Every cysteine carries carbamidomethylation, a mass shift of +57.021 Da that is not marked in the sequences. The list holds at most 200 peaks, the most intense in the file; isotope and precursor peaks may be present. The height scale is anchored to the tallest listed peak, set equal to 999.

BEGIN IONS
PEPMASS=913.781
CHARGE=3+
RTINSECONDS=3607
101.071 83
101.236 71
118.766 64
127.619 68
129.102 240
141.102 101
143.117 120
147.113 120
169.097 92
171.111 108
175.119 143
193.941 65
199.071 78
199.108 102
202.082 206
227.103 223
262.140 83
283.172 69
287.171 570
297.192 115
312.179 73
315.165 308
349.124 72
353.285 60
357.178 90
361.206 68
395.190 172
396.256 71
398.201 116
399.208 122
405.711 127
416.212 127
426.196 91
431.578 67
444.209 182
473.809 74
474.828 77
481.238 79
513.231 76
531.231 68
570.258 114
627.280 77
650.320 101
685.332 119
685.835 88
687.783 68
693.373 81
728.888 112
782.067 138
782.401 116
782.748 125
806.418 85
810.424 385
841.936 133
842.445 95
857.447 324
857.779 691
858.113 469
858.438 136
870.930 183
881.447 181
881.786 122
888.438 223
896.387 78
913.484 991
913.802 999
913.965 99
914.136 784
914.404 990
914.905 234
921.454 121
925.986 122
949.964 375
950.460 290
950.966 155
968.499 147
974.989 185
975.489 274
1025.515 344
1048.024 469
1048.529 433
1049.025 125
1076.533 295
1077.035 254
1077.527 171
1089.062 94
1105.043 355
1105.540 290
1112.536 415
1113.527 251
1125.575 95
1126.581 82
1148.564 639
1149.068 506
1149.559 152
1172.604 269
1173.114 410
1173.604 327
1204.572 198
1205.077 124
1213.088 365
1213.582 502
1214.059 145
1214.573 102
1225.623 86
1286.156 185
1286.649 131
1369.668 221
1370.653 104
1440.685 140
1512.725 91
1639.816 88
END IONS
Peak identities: 101.071 immonium Q | 143.117 internal GI-CO | 171.111 internal GI | 175.119 y1 | 199.108 internal TP | 202.082 b3 | 287.171 a4 | 312.179 y2 | 315.165 b4 | 399.208 y3 | 405.711 y7^2+ | 416.212 a5 | 426.196 b5-H2O | 444.209 b5 | 513.231 b6-H2O | 531.231 b6 | 570.258 b7-H2O | 627.280 b8-H2O | 685.332 y14^2+ | 685.835 y14^2+ isotope | 810.424 y7 | 870.930 y19^2+ | 921.454 y20^2+ | 949.964 y21^2+ | 950.460 y21^2+ isotope | 950.966 y21^2+ 2nd isotope | 968.499 y9 | 1025.515 y10 | 1048.024 y23^2+ | 1048.529 y23^2+ isotope | 1049.025 y23^2+ 2nd isotope | 1076.533 y24^2+ | 1077.035 y24^2+ isotope | 1105.043 y25^2+ | 1105.540 y25^2+ isotope | 1112.536 y11 | 1148.564 y26^2+ | 1149.068 y26^2+ isotope | 1204.572 y27-NH3^2+ | 1205.077 y27-NH3^2+ isotope | 1213.088 y27^2+ | 1213.582 y27^2+ isotope | 1225.623 y12 | 1369.668 y14 | 1370.653 b17 | 1440.685 y15 | 1639.816 y18
What it could be:
1) SGGIESGGPVGTTGAAAGSLSGGTPSQVSHR (0.99)
Mods: none | Chemical formula: C111H183N37O44 | Monoisotopic mass: 2738.3220 Da | Intensity explained: 45% | Backbone bonds with an ion: 20 of 30 | Order not shown by the fragments: S1-G3, P9-V10, G14-A16, G18-S19, G23-T24, P25-V28

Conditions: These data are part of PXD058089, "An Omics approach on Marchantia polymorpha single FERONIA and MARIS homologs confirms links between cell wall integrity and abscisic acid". Species sampled: Marchantia polymorpha. Experimental condition: run type: fraction series; material: thallus with rhizoids; pooled conditions: Tak-1, Tak-2, Mpfer-1, Mpmri-1; extract: strong cation exchange fractionation; fraction: SCX fraction 6. Protease used: trypsin. Fragmentation: HCD; instrument: Q Exactive Plus.